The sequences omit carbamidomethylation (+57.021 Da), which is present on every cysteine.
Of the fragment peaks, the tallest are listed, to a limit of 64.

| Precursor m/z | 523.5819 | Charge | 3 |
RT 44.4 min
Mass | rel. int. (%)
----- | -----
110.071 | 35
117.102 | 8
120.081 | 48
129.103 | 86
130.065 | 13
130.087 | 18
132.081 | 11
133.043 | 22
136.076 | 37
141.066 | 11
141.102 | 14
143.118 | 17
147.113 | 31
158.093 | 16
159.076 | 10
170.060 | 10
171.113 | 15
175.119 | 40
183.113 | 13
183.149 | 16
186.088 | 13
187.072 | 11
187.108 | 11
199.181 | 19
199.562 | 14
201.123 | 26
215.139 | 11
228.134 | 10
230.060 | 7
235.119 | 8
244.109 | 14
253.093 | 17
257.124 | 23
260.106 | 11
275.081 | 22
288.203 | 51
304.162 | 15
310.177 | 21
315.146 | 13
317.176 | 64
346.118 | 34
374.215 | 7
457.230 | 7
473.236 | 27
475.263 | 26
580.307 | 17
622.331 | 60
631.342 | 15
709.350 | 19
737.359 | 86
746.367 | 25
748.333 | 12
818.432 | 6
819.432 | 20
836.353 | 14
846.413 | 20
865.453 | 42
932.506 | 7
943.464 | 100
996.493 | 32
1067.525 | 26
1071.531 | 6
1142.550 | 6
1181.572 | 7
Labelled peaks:
- 737.36: y6
- 622.33: y5
- 120.08: immonium F
- 865.45: y7
- 175.12: y1
- 346.12: int CNA
- 996.49: y8
- 475.26: y4
- 1067.53: y9
- 133.04: immonium C(cam)
- 158.09: y1-NH3
- 228.13: b3
- 374.22: y3
- 1181.57: y10
Leading candidate: GAVCNAMKDFTQAR, 99%
Molecular formula: C64H105N21O21S2
Theoretical neutral mass: 1567.7235 Da
Share of listed intensity explained: 31%
Protein match: Stress-induced-phosphoprotein 1 (G4VPU9)
Location: 216-229
Probable co-eluting peptide: LGWAAQPHEYELR [z=3] - b2 171.11, y2 288.20, y4 580.31, y5 709.35, y6 846.41, y7 943.46

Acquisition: Sample from Schistosoma mansoni. Conditions of this sample: material: esophageal fragment; time: adult, 45 days after mouse infection. Digest: trypsin.